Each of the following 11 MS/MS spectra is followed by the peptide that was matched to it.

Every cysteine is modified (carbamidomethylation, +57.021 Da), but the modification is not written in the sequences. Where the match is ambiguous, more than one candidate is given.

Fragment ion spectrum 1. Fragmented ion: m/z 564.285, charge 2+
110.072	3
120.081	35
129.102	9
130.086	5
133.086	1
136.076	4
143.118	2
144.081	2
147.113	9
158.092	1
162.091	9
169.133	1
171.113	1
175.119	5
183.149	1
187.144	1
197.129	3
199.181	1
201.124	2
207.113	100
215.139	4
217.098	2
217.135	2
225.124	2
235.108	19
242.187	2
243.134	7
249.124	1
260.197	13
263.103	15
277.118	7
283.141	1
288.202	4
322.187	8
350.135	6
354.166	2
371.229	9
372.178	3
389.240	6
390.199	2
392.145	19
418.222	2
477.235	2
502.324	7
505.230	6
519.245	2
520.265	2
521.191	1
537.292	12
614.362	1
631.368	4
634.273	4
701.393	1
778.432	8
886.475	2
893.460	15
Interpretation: SFDFEIELK (very strong)
Mods: none
Formula: C53H78N10O17
Explained intensity: 79%
Cleavages seen: 7 of 8
Assignments: 207.11 a2 | 120.08 imm. F | 235.11 b2 | 392.15 internal DFE | 263.10 internal FD | 893.46 y7 | 260.20 y2 | 147.11 y1 | 371.23 y3-H2O | 129.10 y1-H2O | 778.43 y6 | 243.13 internal EI | 277.12 internal FE | 502.32 y4 | 389.24 y3 | 505.23 internal DFEI | 350.14 b3 | 130.09 y1-NH3 | 631.37 y5 | 215.14 internal EI-CO | 372.18 internal EIE | 519.25 internal FEIE | 354.17 internal EIE-H2O | 242.19 y2-H2O | 217.10 b2-H2O | 225.12 internal EI-H2O | 390.20 internal FEI | 249.12 internal FE-CO

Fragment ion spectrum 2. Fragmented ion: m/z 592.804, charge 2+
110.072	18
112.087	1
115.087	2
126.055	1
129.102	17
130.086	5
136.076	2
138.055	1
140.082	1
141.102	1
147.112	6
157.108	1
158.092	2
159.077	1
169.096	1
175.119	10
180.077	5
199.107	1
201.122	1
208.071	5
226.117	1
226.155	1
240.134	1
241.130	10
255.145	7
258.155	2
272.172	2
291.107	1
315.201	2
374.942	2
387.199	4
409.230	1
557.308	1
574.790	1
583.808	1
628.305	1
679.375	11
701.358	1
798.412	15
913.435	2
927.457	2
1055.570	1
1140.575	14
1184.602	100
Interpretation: TREPSGPSTPR (very strong)
Mods: none
Formula: C48H81N17O18
Explained intensity: 60%
Cleavages seen: 6 of 10
Assignments: 1184.60 prec | 798.41 y8 | 175.12 y1 | 241.13 b2-NH3 | 255.15 y2-NH3 | 387.20 b3 | 272.17 y2 | 913.44 b9 | 927.46 y9 | 158.09 y1-NH3 | 258.16 b2 | 628.31 b6 | 112.09 imm. R-NH3 | 557.31 y5 | 157.11 y1-H2O | 701.36 y7

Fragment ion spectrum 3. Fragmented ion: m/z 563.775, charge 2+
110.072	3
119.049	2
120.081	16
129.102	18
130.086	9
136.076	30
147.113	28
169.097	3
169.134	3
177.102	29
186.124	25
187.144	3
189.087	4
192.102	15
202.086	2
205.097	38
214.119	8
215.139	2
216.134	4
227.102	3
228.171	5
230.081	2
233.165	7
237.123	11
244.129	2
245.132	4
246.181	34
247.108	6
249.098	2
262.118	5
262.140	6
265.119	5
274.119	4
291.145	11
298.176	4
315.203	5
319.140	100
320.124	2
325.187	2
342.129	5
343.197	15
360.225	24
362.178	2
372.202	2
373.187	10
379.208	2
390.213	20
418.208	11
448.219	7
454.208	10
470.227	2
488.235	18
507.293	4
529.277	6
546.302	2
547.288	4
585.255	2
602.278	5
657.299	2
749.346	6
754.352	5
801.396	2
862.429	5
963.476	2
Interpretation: YTLFNPEDK (very strong)
Mods: none
Formula: C52H75N11O17
Explained intensity: 28%
Cleavages seen: 7 of 8
Assignments: 136.08 imm. Y | 147.11 y1 | 488.24 y4 | 129.10 y1-H2O | 120.08 imm. F | 237.12 a2 | 130.09 y1-NH3 | 247.11 b2-H2O | 749.35 y6 | 262.14 y2 | 862.43 y7 | 265.12 b2 | 342.13 internal PED | 602.28 y5 | 963.48 y8 | 470.23 y4-H2O | 244.13 y2-H2O | 585.26 y5-NH3

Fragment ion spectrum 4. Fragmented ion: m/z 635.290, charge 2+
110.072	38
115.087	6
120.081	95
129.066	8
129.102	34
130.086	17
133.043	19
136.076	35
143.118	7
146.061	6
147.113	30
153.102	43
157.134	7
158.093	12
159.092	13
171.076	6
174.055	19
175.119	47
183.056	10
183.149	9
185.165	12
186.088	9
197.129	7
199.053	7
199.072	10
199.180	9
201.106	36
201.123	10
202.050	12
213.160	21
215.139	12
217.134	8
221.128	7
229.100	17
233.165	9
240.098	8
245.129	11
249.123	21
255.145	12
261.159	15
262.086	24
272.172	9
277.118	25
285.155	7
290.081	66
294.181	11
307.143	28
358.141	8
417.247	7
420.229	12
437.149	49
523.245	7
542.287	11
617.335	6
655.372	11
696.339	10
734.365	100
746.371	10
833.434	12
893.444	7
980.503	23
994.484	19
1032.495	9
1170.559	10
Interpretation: CEFVPFMSPR (very strong)
Mods: only the fixed ones
Formula: C57H84N14O15S2
Explained intensity: 39%
Cleavages seen: 5 of 9
Assignments: 734.37 y6 | 120.08 imm. F | 290.08 b2 | 437.15 b3 | 175.12 y1 | 262.09 a2 | 980.50 y8 | 133.04 a1 | 158.09 y1-NH3 | 255.15 y2-NH3 | 833.43 y7 | 272.17 y2

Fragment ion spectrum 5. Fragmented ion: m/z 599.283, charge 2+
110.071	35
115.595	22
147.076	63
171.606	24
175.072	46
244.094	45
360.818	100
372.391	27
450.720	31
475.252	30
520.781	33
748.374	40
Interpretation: SSSSTSSVSSGPK (strong)
Mods: none
Formula: C46H80N14O23
Explained intensity: 45%
Cleavages seen: 3 of 12
Assignments: 147.08 a2 | 175.07 b2 | 244.09 b3-H2O | 748.37 y8 | 475.25 y5

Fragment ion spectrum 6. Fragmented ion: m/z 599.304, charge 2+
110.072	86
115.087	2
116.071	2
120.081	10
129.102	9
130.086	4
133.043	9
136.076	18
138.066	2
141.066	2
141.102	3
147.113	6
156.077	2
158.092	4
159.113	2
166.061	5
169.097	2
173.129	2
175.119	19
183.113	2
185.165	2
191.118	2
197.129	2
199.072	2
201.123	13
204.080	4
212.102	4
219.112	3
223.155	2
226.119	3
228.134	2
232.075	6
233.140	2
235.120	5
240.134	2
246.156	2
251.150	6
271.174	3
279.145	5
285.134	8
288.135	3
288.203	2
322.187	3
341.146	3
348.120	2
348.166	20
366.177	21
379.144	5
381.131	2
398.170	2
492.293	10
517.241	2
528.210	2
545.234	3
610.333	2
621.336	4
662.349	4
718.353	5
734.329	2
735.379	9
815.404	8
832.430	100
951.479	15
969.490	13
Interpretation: DIHPNEGFIR (very strong)
Mods: none
Formula: C53H80N16O16
Explained intensity: 72%
Cleavages seen: 7 of 9
Assignments: 832.43 y7 | 110.07 imm. H | 366.18 b3 | 348.17 b3-H2O | 175.12 y1 | 951.48 y8-H2O | 969.49 y8 | 201.12 a2 | 120.08 imm. F | 492.29 y4 | 735.38 y6 | 815.40 y7-NH3 | 251.15 internal IH | 718.35 y6-NH3 | 235.12 internal HP | 158.09 y1-NH3 | 212.10 internal PN | 621.34 y5 | 271.17 y2-NH3 | 545.23 internal PNEGF | 341.15 internal PNE | 288.20 y2 | 398.17 internal PNEG | 223.16 internal IH-CO

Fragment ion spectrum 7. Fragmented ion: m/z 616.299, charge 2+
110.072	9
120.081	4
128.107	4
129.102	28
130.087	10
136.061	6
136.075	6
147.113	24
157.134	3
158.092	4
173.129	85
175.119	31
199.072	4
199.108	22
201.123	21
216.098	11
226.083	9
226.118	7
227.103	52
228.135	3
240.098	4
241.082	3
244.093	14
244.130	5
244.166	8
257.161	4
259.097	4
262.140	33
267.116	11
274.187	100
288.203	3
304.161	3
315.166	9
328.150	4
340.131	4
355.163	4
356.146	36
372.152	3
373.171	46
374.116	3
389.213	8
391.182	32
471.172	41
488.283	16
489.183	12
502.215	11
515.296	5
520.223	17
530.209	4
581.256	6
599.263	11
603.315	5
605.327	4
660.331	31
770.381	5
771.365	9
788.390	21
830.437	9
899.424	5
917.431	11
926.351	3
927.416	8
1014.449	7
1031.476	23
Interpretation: SINEQGDVDVR (very strong)
Mods: none
Formula: C49H82N16O21
Explained intensity: 46%
Cleavages seen: 9 of 10
Assignments: 274.19 y2 | 173.13 a2 | 175.12 y1 | 660.33 y6 | 1031.48 y9 | 201.12 b2 | 788.39 y7 | 488.28 y4 | 244.09 internal NE | 917.43 y8 | 216.10 internal NE-CO | 226.08 internal NE-H2O | 771.37 y7-NH3 | 315.17 b3 | 389.21 y3 | 1014.45 y9-NH3 | 770.38 y7-H2O | 899.42 y8-H2O | 603.32 y5 | 158.09 y1-NH3 | 257.16 y2-NH3 | 228.14 internal IN | 372.15 internal NEQ

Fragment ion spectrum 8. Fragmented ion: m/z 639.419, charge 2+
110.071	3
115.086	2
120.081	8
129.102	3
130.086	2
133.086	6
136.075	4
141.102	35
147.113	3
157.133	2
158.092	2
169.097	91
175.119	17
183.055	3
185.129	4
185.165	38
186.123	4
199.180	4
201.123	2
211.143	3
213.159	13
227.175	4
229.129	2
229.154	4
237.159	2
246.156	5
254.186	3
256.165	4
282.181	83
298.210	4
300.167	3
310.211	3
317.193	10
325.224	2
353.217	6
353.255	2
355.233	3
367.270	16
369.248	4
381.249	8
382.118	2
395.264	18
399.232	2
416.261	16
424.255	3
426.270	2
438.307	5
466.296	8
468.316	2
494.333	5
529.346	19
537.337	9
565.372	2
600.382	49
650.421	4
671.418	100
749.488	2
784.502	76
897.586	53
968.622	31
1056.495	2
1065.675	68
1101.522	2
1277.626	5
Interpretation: VLPALLAALVAAR (very strong)
Mods: none
Formula: C60H108N16O14
Explained intensity: 88%
Cleavages seen: 11 of 12
Assignments: 671.42 y7 | 169.10 internal PA | 282.18 internal LPA | 784.50 y8 | 1065.68 y11 | 897.59 y9 | 600.38 y6 | 185.17 a2 | 141.10 internal PA-CO | 968.62 y10 | 529.35 y5 | 395.26 internal LPAL | 175.12 y1 | 416.26 y4 | 213.16 b2 | 317.19 y3 | 537.34 internal PALLAA | 381.25 b4 | 246.16 y2 | 494.33 b5 | 199.18 internal LL-CO | 298.21 internal ALL | 256.17 internal LAA | 185.13 internal AL | 369.25 internal ALLA | 227.18 internal LL | 300.17 y3-NH3 | 211.14 internal LP | 355.23 internal AALV | 310.21 b3 | 353.26 a4 | 157.13 internal AL-CO | 158.09 y1-NH3 | 229.13 y2-NH3 | 399.23 y4-NH3 | 749.49 b8

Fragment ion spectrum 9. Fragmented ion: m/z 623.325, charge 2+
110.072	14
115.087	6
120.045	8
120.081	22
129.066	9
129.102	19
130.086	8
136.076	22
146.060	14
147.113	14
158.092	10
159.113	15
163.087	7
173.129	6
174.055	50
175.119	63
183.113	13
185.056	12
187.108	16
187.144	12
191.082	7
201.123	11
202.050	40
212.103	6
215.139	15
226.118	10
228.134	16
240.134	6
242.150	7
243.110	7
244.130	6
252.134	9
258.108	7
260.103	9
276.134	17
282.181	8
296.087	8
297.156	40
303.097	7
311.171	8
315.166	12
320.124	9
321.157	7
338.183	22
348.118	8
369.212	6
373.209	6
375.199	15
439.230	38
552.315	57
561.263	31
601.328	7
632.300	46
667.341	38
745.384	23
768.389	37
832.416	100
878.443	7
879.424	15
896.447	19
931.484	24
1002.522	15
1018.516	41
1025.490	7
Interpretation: AGVSVSLAGEAER (very strong)
Mods: none
Formula: C51H88N16O20
Explained intensity: 40%
Cleavages seen: 9 of 12
Assignments: 832.42 y8 | 175.12 y1 | 632.30 y6 | 1018.52 y10 | 297.16 b4-H2O | 561.26 y5 | 931.48 y9 | 745.38 y7 | 228.13 b3 | 375.20 y3 | 315.17 b4 | 158.09 y1-NH3 | 226.12 internal GVS-H2O | 129.07 b2 | 258.11 internal AGE | 242.15 internal LAG | 373.21 internal VSVS | 244.13 internal GVS

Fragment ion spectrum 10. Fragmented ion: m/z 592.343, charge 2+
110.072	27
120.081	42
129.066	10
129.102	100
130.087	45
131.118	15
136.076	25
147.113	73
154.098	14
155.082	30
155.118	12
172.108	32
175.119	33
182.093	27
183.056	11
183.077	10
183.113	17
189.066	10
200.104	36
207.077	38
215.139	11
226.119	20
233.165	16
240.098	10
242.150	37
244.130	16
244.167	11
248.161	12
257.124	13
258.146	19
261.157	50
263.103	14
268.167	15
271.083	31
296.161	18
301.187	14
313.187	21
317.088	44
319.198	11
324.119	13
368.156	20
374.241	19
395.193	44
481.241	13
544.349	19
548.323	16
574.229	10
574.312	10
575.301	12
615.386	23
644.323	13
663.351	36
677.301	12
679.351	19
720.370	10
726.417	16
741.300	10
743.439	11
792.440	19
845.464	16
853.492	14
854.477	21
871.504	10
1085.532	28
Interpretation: QAIQQAGLLNK (very strong)
Mods: none
Formula: C51H90N16O16
Explained intensity: 45%
Cleavages seen: 8 of 10
Assignments: 129.10 y1-H2O | 147.11 y1 | 261.16 y2 | 130.09 y1-NH3 | 242.15 internal AGL | 200.10 b2 | 172.11 a2 | 182.09 b2-H2O | 615.39 y6 | 854.48 y8-NH3 | 313.19 b3 | 544.35 y5 | 374.24 y3 | 792.44 b8-H2O | 679.35 b7-H2O | 296.16 b3-NH3 | 244.13 y2-NH3 | 726.42 y7-NH3 | 257.12 internal QAG | 743.44 y7 | 183.08 b2-NH3 | 871.50 y8

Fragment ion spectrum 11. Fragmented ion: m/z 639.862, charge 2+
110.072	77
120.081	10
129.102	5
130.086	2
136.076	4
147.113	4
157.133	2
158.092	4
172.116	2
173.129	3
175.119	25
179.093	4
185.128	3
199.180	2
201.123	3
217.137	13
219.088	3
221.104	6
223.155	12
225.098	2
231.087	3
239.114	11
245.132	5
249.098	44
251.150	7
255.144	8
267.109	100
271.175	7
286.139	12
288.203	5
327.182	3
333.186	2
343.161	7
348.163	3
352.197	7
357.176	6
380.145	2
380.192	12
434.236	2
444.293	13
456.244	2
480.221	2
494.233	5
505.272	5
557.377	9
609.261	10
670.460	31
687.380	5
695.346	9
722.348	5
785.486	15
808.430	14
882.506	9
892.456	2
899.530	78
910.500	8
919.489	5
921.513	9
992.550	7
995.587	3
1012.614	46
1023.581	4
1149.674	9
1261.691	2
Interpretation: [Acetyl]-SHINDLIGVLR (very strong)
Mods: acetylation on the N-terminus
Formula: C56H95N17O17
Explained intensity: 75%
Cleavages seen: 10 of 10
Assignments: 267.11 b2 | 899.53 y8 | 110.07 imm. H | 1012.61 y9 | 249.10 b2-H2O | 670.46 y6 | 175.12 y1 | 785.49 y7 | 444.29 y4 | 223.16 internal HI-CO | 380.19 b3 | 239.11 a2 | 609.26 b5 | 557.38 y5 | 1149.67 y10 | 882.51 y8-NH3 | 352.20 a3 | 271.18 y2-NH3 | 343.16 internal IND | 251.15 internal HI | 722.35 b6 | 288.20 y2 | 494.23 b4 | 158.09 y1-NH3 | 995.59 y9-NH3 | 456.24 internal INDL | 892.46 b8 | 480.22 internal HIND

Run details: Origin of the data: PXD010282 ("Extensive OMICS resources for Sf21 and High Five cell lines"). Species listed for the study: Spodoptera frugiperda and Trichoplusia ni. The digestion used trypsin. Charge deconvolution was applied to those fragments whose charge was readable.